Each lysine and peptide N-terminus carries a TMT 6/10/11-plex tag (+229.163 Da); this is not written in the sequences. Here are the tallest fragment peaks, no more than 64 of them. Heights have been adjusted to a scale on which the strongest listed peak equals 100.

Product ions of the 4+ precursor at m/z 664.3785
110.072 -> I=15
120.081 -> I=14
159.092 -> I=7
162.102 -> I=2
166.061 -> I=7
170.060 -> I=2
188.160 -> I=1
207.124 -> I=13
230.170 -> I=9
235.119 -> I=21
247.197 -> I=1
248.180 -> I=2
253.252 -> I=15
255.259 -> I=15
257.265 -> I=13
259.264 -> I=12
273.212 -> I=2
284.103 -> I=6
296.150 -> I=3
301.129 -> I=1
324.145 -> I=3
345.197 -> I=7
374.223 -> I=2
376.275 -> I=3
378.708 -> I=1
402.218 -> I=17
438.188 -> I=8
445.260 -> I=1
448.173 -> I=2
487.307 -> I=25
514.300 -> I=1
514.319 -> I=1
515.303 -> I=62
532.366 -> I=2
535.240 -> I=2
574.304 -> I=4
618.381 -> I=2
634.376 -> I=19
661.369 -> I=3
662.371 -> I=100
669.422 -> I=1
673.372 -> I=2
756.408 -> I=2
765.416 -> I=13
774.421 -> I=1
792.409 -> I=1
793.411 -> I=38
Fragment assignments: 376.275 [y1]; 532.366 [y3]; 669.422 [y4]; 661.369 [y18(3+)]; 374.223 [b2]; 445.260 [b3]; 574.304 [b4]; 673.372 [b5]; 774.421 [b6]; 756.408 [b6-18]; 110.072 [Imm-H]; 230.170 [intact tag]
Proposed sequence: SGAEVTVASAANSLSVQALHGVK
P(correct): 0.90
Modified residues: only the fixed ones
Mass error: +1.7 ppm
Protein match: Protein DJ-1 B (KIW84_056706, A0A9D4X3Y5)
Taxon: Pisum sativum
Residues whose order the peaks leave open: S1-G2, V7-L19, G21-V22

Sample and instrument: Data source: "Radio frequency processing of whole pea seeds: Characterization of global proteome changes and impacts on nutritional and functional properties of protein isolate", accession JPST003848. This sample is of Lathyrus oleraceus subsp. oleraceus origin. Conditions of this sample: material: seed protein isolate. Digestion was done with trypsin. Run on Q Exactive.